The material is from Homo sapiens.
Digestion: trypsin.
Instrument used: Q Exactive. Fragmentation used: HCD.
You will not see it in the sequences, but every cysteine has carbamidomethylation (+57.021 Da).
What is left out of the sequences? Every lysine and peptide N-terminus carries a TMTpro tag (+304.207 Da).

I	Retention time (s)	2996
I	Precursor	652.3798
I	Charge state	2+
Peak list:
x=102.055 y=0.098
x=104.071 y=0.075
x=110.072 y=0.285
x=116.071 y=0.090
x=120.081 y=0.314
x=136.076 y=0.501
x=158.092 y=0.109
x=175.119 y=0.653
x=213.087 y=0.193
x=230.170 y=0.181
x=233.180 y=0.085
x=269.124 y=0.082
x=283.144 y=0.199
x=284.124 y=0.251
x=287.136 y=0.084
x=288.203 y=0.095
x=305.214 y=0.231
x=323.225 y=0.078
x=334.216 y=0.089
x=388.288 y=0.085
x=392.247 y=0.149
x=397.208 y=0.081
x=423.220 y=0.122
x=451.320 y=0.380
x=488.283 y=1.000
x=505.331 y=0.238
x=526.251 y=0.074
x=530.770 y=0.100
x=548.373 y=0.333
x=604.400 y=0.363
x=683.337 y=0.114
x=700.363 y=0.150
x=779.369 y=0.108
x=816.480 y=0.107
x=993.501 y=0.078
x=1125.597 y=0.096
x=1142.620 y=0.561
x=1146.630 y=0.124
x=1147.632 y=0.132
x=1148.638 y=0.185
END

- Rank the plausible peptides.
  SLVPDALER
Estimated confidence: 0.99
Competing matches: none

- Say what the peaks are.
  imm. E at 102.055, y1-NH3 at 158.092, y1 at 175.119, PDA internal at 284.124, y2-NH3 at 287.136, tag ion at 305.214, b1 at 392.247, PDAL internal at 397.208, y4 at 488.283, b2 at 505.331, PDALE internal at 526.251, b3 at 604.400, y6-NH3 at 683.337, y6 at 700.363, b5 at 816.480

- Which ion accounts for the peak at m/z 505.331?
  m/z 505.331 = b2; the first 2 residues (SL), charge 1+.

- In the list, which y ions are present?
  y1, y4 and y6.

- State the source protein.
  Serine racemase (SRR, Q9GZT4), residues 66 to 74.

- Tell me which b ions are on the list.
  b1, b2, b3 and b5.